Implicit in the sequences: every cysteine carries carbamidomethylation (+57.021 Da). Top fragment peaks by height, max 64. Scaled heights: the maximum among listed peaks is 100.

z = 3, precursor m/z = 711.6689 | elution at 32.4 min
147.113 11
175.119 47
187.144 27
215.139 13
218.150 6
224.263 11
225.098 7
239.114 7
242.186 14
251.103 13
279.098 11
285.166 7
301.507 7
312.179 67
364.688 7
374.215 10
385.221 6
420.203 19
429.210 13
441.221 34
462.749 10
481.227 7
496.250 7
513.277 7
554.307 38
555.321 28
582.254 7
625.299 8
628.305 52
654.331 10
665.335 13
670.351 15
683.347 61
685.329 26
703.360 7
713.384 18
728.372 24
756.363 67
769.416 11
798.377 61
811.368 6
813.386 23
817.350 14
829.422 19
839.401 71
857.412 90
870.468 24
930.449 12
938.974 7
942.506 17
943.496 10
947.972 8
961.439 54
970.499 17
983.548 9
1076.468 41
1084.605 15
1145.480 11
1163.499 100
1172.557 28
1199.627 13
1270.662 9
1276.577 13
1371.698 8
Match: AGRVEDGATISDYDEIEHR (prob. 0.99)
PTMs: none
Monoisotopic mass: 2131.9770 Da
Explained intensity: 76%
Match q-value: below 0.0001
Measured neutral mass: 2131.985 Da
Order not fixed by the main ion series: A1-R3, V4-E5
Annotated peaks: 1163.499: y9, 857.412: b9, 839.401: b9-H2O, 312.179: y2, 756.363: b8, 683.347: y5, 798.377: y6, 961.439: y7, 628.305: b6, 175.119: y1, 1076.468: y8, 554.307: y4, 441.221: y3, 1172.557: b12, 187.144: internal-TI-CO, 685.329: b7, 728.372: a8, 420.203: b9-H2O++, 829.422: a9, 970.499: b10, 942.506: a10, 215.139: internal-TI, 429.210: b9++, 665.335: y5-H2O, 1276.577: y10, 251.103: internal-DY-CO, 1145.480: y9-H2O, 279.098: internal-DY, 513.277: b5, 285.166: b3, 481.227: y7++, 496.250: b5-NH3, 582.254: y9++, 385.221: internal-RVE

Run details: organism=Streptomyces peucetius subsp. caesius. Enzyme: trypsin. The measurements used Q Exactive HF as the mass spectrometer and HCD for fragmentation.